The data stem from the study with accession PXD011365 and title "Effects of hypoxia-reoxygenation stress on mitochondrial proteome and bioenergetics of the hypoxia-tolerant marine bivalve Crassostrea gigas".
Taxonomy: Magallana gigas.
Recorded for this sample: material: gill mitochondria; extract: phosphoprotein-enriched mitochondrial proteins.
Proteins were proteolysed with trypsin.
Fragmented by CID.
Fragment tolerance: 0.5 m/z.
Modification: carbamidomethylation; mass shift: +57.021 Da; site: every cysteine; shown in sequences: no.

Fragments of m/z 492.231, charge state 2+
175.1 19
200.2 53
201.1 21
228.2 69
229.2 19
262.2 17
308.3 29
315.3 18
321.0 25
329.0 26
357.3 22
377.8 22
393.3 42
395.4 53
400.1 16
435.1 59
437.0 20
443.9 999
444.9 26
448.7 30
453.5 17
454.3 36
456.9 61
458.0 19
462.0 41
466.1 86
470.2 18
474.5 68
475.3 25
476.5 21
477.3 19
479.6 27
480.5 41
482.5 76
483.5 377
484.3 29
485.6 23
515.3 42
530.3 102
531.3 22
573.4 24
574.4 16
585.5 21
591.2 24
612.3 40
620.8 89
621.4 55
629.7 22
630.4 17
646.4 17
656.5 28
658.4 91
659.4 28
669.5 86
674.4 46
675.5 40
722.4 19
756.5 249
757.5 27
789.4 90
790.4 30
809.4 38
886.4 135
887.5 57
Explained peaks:
* 262.2 = y2 +SR
* 393.3 = y3 +M
* 530.3 = y4 +H
* 658.4 = y5 +Q
* 789.4 = y6 +M
* 886.4 = y7 +P
* 443.9 = y7++
* 454.3 = b4
* 591.2 = b5 +H
* 809.4 = b7 +MS
* 308.3 = b3-H2O
* 573.4 = b5-H2O
* 483.5 = precursor-H2O++
* 531.3 = y4 M+1
* 659.4 = y5 M+1
* 790.4 = y6 M+1
* 887.5 = y7 M+1
Putative peptide: PPMQHMSR [0.99]
PTMs: none; Formula: C40H66N14O11S2; Matched intensity: 53%; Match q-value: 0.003; Cleavage: one end was not made by the enzyme